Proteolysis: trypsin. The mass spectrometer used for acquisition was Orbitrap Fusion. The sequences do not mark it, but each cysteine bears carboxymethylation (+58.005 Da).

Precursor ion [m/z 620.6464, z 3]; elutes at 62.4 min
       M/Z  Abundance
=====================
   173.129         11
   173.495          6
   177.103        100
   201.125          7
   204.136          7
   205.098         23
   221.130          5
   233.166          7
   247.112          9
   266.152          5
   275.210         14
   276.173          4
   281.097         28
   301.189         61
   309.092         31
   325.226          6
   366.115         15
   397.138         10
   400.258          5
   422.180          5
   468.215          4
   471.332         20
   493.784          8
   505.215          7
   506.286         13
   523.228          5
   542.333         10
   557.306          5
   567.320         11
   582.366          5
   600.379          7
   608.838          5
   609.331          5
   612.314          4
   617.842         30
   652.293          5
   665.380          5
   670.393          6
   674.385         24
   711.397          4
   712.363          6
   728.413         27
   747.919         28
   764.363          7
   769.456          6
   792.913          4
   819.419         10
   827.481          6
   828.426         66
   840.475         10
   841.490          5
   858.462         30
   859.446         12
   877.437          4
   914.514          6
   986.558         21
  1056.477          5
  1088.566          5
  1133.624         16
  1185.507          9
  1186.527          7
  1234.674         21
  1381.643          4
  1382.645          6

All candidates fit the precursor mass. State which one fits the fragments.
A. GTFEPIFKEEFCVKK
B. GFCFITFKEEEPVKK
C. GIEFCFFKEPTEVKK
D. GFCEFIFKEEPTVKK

The answer is B, GFCFITFKEEEPVKK.

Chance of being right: 0.99
Fragment assignments: a_2 177.103 | y_13^2 828.426 | internal FC 309.092 | y_10^2 617.842 | y_7 858.462 | internal FC-CO 281.097 | y_12^2 747.919 | y_11^2 674.385 | b_2 205.098 | y_8 986.558 | y_10 1234.674 | y_4 471.332 | y_9 1133.624 | b_3 366.115 | y_2 275.210 | y_9^2 567.320 | y_13-H2O^2 819.419 | y_8^2 493.784 | y_5 600.379 | internal PVK 325.226 | internal CFI 422.180 | y_11-H2O^2 665.380 | y_10-H2O^2 608.838 | y_10-NH3^2 609.331 | internal CFIT 523.228 | y_5-H2O 582.366 | internal FK 276.173